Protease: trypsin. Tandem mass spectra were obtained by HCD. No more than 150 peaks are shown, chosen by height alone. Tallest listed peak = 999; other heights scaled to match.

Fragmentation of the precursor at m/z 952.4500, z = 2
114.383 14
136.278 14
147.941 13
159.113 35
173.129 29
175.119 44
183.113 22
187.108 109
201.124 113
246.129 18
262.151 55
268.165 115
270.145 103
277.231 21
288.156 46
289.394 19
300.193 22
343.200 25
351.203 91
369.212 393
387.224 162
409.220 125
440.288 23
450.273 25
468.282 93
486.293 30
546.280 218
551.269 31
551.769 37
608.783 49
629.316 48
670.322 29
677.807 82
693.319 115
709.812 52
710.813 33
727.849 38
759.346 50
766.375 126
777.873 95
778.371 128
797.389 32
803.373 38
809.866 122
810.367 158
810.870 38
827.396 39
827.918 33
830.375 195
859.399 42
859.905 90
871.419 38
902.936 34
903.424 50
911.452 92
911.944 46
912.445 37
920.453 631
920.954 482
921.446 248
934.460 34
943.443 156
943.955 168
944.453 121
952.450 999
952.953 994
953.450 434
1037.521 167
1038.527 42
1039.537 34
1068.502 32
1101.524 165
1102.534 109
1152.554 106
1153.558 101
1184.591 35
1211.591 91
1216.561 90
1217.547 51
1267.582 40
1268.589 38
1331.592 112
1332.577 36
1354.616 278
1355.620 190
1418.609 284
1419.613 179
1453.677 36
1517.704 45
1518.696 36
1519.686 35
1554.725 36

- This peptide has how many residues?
  The peptide is 17 residues long.

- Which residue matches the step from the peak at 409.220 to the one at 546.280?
  Difference 137.060, in line with histidine (H) (residue mass 137.059).

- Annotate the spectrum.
  y_1 (175.119) | y_2 (262.151) | y_3 (409.220) | y_4 (546.280) | y_5 (693.319) | y_6 (830.375) | y_7 (943.443) | y_9 (1101.524) | y_9++ (551.269) | y_10 (1216.561) | y_10++ (608.783) | y_11 (1331.592) | y_12 (1418.609) | y_12++ (709.812) | y_13 (1517.704) | y_13++ (759.346) | y_14++ (809.866) | y_15++ (859.399) | b_2 (187.108) | b_4 (387.224) | b_5 (486.293) | b_8 (803.373) | b_12 (1211.591) | y_5-CH4SO (629.316) | y_6-CH4SO (766.375) | y_10-CH4SO (1152.554) | y_11-CH4SO (1267.582) | y_12-CH4SO (1354.616) | y_12-CH4SO++ (677.807) | y_13-CH4SO (1453.677) | y_14-CH4SO (1554.725) | y_14-CH4SO++ (777.873) | b_3-H2O (268.165) | b_4-H2O (369.212) | b_5-H2O (468.282) | a_2 (159.113) | prec-CH4SO++ (920.453) | prec++ (952.450) | internal VT-CO (173.129) | internal VT-H2O (183.113) | internal VT (201.124) | internal SVT-H2O (270.145) | internal SVT (288.156) | internal VTV (300.193) | y_9++ isotope (551.769) | y_14-CH4SO++ isotope (778.371) | y_14++ isotope (810.367) | y_14++ 2nd isotope (810.870) | prec-CH4SO++ isotope (920.954) | y_7 isotope (944.453) | prec++ isotope (952.953) | prec++ 2nd isotope (953.450) | y_9 isotope (1102.534) | y_10-CH4SO isotope (1153.558) | y_11-CH4SO isotope (1268.589) | y_12-CH4SO isotope (1355.620) | y_12 isotope (1419.613) | y_13 isotope (1518.696)

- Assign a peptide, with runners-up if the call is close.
  1. VSVTVSDDGTLHM(+15.99)HFSR	0.99

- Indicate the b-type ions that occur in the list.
  b2, b4, b5, b8 and b12.

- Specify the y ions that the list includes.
  y1, y2, y3, y4, y5, y6, y7, y9, y10, y11, y12, y13, y14 and y15.

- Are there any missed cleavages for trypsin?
  It has none.